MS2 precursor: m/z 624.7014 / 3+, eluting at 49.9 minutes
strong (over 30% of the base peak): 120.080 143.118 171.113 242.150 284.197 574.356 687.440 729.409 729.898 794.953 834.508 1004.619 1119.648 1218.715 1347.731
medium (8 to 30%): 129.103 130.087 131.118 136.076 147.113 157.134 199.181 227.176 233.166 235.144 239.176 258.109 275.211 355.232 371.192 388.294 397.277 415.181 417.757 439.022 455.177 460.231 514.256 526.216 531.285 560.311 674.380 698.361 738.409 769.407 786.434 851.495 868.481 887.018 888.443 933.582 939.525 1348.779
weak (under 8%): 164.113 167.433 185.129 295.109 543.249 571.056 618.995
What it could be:
* VAILQEVDAVFIGELKK: confident
Modified residues: none | Chemical formula: C87H146N20O25 | Precursor error: +3.0 ppm | Explained intensity: 83% | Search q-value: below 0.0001 | Organism: Cellulophaga lytica | Precursor neutral mass: 1871.082 Da | Order not shown by the fragments: G13-E14
Marked peaks:
m/z 120.08: immonium F
m/z 129.10: y1-H2O+
m/z 130.09: y1-NH3+
m/z 143.12: a2+
m/z 147.11: y1+
m/z 157.13: internal-AI-CO
m/z 171.11: b2+
m/z 185.13: internal-AI
m/z 199.18: internal-IL-CO
m/z 227.18: internal-IL
m/z 242.15: internal-LQ
m/z 258.11: internal-QE
m/z 275.21: y2+
m/z 284.20: b3+
m/z 355.23: internal-ILQ
m/z 371.19: internal-LQE
m/z 388.29: y3+
m/z 397.28: b4+
m/z 415.18: internal-EVDA
m/z 417.76: y7++
m/z 574.36: y5+
m/z 674.38: y12++
m/z 687.44: y6+
m/z 729.41: y13-H2O++
m/z 729.90: y13-NH3++
m/z 738.41: y13++
m/z 786.43: y14-NH3++
m/z 794.95: y14++
m/z 834.51: y7+
m/z 851.50: y15++
m/z 868.48: b8+
m/z 887.02: y16++
m/z 933.58: y8+
m/z 939.53: b9+
m/z 1004.62: y9+
m/z 1119.65: y10+
m/z 1218.72: y11+
m/z 1347.73: y12+

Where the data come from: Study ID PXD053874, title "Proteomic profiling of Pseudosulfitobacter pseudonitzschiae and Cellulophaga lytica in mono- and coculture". Species listed for the study: Cellulophaga lytica and Pseudosulfitobacter pseudonitzschiae. Conditions of this sample: material: cells from agar colonies; medium: RMAR agar (1.2% agar). Proteins were subjected to digestion with trypsin. Note that the data were acquired on Orbitrap Exploris 480 with HCD fragmentation.